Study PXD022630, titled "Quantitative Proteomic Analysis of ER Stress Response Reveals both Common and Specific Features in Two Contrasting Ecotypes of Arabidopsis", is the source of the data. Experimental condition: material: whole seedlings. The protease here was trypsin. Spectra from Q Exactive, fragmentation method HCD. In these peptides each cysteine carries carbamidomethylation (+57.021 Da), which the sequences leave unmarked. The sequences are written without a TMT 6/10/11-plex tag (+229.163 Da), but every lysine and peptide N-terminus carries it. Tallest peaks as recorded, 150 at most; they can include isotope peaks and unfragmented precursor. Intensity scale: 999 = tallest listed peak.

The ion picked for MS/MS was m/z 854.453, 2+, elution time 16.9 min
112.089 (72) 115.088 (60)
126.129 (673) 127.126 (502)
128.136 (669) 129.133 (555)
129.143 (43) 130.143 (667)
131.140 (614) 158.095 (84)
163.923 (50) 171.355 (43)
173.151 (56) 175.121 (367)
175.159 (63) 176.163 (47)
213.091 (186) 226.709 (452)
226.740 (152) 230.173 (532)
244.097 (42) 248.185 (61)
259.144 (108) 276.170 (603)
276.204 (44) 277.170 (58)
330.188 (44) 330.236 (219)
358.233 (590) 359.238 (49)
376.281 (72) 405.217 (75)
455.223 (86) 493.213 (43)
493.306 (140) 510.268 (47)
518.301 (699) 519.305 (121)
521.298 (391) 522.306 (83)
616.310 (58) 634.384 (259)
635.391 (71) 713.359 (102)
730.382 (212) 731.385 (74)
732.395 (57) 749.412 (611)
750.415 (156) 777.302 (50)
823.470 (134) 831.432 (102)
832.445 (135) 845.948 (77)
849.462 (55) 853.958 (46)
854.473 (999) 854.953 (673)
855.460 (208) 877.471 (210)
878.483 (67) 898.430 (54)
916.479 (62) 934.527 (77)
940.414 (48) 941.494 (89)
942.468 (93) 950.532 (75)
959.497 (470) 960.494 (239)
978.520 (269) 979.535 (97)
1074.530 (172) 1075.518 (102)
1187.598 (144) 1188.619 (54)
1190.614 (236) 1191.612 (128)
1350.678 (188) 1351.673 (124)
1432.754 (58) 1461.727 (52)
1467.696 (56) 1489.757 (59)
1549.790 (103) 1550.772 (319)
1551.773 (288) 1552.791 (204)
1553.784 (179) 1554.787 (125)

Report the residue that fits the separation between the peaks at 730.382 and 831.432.
The step is 101.050; threonine (T) has residue mass 101.048 and matches it.

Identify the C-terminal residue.
The residue is arginine (R).

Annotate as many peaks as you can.
y1 +R = 175.121; y2 +T = 276.170; y3 +E = 405.217; y4 +I = 518.301; y6 +PD = 730.382; y7 +T = 831.432; y8 +Q = 959.497; y9 +D = 1074.530; y10 +I = 1187.598; y11 +Y = 1350.678; b1 +Q = 358.233; b2 +Y = 521.298; b3 +I = 634.384; b4 +D = 749.412; b5 +Q = 877.471; b6 +T = 978.520; b8 +PD = 1190.614; y1-17 = 158.095; y2-17 = 259.144; y5-17 = 616.310; y6-17 = 713.359; y8-17 = 942.468; a1 = 330.236; a2 = 493.306; a6 = 950.532; precursor-17^2 = 845.948; int. PD = 213.091; int. DQ = 244.097; int. PDIE = 455.223; imm R-17 = 112.089; intact tag = 230.173; tag reporter = 126.129; tag reporter = 127.126; tag reporter = 128.136; tag reporter = 129.133; tag reporter = 129.143; tag reporter = 130.143; tag reporter = 131.140; y2+i = 277.170; b1+i = 359.238; y4+i = 519.305; b2+i = 522.306; b3+i = 635.391; y6+i = 731.385; y6+2i = 732.395; b4+i = 750.415; b5+i = 878.483; y8+i = 960.494; b6+i = 979.535; y9+i = 1075.518; y10+i = 1188.619; b8+i = 1191.612; y11+i = 1351.673

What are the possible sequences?
QYIDQTPDIETR, probability 99%

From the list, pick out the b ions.
b1, b2, b3, b4, b5, b6 and b8.